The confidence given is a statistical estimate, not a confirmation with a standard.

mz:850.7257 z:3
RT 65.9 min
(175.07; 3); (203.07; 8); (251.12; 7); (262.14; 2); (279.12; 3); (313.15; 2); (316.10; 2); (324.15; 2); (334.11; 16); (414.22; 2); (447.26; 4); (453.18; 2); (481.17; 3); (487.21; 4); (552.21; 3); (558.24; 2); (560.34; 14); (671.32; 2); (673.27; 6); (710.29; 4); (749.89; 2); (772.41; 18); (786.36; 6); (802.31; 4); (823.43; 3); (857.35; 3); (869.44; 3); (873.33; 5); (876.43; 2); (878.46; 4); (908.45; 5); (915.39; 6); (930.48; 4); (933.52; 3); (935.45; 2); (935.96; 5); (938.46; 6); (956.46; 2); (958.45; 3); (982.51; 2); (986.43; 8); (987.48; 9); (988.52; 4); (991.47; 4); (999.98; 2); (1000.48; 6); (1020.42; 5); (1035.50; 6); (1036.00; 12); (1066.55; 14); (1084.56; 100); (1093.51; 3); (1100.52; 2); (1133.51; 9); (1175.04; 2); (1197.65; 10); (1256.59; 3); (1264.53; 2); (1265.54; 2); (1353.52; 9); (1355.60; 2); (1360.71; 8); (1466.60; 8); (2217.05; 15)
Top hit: SDMFAEN[+0.9840]AWHYIPGGTPDLGKDK [0.85]; or other [0.15]
Theoretical neutral mass: 2549.1533 Da | Bond coverage: 12 of 22 | Neutral mass: 2549.155 Da | Residues whose order the peaks leave open: S1-D2, N7-H10, P13-T16, P17-D18, G20-K21, D22-K23
Interpreted peaks:
203.07  b2
251.12  MF-CO internal
262.14  y2
279.12  MF internal
313.15  PGGT internal
316.10  b3-H2O
324.15  WH internal
334.11  b3
447.26  y4
453.18  a4
481.17  b4
487.21  WHY internal
552.21  b5
558.24  AWHY internal
560.34  y5
772.41  y7
869.44  y16-NH3++
935.45  y17++
991.47  y18-NH3++
999.98  y18++
1035.50  y19++
1036.00  y19++ 13C
1066.55  y11-H2O
1084.56  y11
1100.52  y20-NH3++
1197.65  y12
1353.52  b11
1360.71  y13
1466.60  b12
2217.05  y20

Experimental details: The sample was taken from Sordaria macrospora. The protease here was trypsin.